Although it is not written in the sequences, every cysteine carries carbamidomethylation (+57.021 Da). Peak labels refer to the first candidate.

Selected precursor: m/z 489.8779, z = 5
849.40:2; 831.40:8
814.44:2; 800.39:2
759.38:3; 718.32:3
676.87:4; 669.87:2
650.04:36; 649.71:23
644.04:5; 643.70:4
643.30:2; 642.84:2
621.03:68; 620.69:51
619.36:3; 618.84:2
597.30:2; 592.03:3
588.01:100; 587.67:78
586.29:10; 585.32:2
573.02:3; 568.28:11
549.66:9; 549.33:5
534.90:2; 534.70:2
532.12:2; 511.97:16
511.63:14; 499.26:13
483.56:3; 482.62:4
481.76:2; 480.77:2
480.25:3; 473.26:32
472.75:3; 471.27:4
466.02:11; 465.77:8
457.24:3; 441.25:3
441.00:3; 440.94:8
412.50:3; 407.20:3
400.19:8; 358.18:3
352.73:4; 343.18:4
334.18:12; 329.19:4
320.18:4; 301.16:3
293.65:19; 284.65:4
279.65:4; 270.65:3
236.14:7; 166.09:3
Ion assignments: 440.94 y11+++; 511.63 y13+++; 549.33 y14+++; 587.67 y15+++; 620.69 y16+++; 649.71 y17+++; 400.19 b3; 499.26 b4; 586.29 b5; 293.65 b5++; 343.18 b6++; 800.39 b7; 457.24 b8++; 568.28 b5-H2O; 284.65 b5-H2O++; 334.18 b6-H2O++; 471.27 a4; 511.97 y13+++ isotope; 549.66 y14+++ isotope; 588.01 y15+++ isotope; 621.03 y16+++ isotope; 650.04 y17+++ isotope
Likeliest peptide: DRQVSVDLPDQKGRLEILKVH
ID confidence: 90%
Competing matches: -
PTMs: none
Monoisotopic mass: 2444.3500 Da
Error: +1.3 ppm
Bonds covered: 7 of 20
Protein: AAA+ ATPase domain-containing protein (CHLRE_17g720050v5, A8J6C7)
Residues: 378-398

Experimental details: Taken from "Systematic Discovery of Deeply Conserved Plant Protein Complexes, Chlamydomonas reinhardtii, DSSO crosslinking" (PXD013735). Origin (species): Chlamydomonas reinhardtii. Conditions of this sample: run type: fraction series; strain: UTEX 90; material: whole-cell native extract; treatment: DSSO crosslinking (0.5 mM, 1 hour); extract: size exclusion chromatography fraction of native extract; fraction: SEC fraction 6. Enzymatic digestion was performed using chymotrypsin. Data were collected with CID fragmentation on Orbitrap Fusion Lumos.